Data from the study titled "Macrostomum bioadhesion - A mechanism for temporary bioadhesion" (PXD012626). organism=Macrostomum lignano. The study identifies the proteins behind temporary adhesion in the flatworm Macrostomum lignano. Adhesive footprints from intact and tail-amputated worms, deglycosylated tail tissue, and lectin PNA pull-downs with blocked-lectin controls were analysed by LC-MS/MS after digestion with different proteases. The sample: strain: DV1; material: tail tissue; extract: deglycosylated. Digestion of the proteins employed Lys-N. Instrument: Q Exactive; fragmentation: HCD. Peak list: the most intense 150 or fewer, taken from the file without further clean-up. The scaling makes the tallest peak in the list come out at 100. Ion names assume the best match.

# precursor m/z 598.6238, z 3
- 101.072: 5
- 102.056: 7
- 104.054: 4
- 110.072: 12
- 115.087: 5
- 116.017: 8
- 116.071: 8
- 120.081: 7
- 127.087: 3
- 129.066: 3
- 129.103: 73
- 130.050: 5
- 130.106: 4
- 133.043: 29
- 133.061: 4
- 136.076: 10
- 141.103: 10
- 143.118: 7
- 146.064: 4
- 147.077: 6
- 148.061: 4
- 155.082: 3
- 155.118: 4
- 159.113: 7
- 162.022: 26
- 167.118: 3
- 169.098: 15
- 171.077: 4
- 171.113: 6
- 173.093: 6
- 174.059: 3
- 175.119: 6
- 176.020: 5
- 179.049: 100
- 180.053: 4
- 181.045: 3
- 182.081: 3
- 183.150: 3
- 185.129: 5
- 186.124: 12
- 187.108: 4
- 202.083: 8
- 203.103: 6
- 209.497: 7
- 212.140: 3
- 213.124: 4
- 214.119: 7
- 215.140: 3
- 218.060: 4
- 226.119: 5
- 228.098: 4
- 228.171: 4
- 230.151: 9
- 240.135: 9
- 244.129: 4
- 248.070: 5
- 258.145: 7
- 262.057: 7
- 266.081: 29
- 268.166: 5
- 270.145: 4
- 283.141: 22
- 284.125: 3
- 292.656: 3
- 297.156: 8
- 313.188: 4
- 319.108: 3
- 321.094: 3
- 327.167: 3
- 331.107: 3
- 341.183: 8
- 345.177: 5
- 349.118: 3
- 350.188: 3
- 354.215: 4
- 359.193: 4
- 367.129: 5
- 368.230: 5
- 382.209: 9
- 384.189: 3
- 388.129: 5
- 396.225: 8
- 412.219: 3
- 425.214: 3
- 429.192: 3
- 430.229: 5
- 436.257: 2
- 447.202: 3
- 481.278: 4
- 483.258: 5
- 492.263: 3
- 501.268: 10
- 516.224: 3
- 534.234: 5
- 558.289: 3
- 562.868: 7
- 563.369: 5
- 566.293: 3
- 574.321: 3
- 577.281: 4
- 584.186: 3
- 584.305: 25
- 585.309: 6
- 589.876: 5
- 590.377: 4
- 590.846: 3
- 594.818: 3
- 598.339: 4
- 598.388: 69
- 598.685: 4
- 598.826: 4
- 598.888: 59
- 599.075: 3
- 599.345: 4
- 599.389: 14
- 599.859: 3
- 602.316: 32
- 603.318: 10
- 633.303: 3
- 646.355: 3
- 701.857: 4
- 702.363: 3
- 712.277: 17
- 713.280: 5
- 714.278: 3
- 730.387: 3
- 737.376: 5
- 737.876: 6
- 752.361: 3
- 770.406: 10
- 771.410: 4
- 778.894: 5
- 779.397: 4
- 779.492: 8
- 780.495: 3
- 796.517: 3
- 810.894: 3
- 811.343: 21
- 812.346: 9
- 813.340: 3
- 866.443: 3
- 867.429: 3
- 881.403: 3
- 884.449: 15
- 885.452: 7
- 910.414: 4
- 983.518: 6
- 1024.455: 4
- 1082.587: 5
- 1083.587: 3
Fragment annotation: 179.049 (y1 +C(cam)) | 266.081 (y2 +S) | 367.129 (y3 +T) | 584.186 (y5 +GC(cam)) | 712.277 (y6 +K) | 811.343 (y7 +V) | 910.414 (y8 +V) | 1024.455 (y9 +N) | 258.145 (b2 +KE) | 359.193 (b3 +T) | 430.229 (b4 +A) | 501.268 (b5 +A) | 602.316 (b6 +T) | 350.188 (b7^2 +P) | 770.406 (b8 +A) | 884.449 (b9 +N) | 983.518 (b10 +V) | 492.263 (b10^2) | 1082.587 (b11 +V) | 248.070 (y2-H2O) | 349.118 (y3-H2O) | 447.202 (y8-NH3^2) | 240.135 (b2-H2O) | 341.183 (b3-H2O) | 412.219 (b4-H2O) | 483.258 (b5-H2O) | 584.305 (b6-H2O) | 292.656 (b6-H2O^2) | 866.443 (b9-H2O) | 867.429 (b9-NH3) | 230.151 (a2) | 574.321 (a6) | 226.119 (TAA-H2O internal) | 244.129 (TAA internal) | 270.145 (ATP internal) | 283.141 (PAN internal) | 313.188 (NVV internal) | 319.108 (GC(cam)T internal) | 345.177 (TAAT internal) | 382.209 (PANV internal) | 384.189 (TPAN internal) | 481.278 (PANVV internal) | 102.056 (immonium E) | 133.043 (immonium C(cam)) | 180.053 (y1+i) | 585.309 (b6-H2O+i) | 603.318 (b6+i) | 713.280 (y6+i) | 714.278 (y6+2i) | 771.410 (b8+i) | 812.346 (y7+i) | 885.452 (b9+i) | 1083.587 (b11+i)
Suggested sequence: KETAATPANVVKGC(cam)TSC(cam) (0.99)
Mods: carbamidomethylation on C14 and carbamidomethylation on C17; Formula: C72H124N22O27S2; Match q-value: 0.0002; Precursor neutral mass: 1792.850 Da; Residues the ladder does not order: K1-E2, G13-C14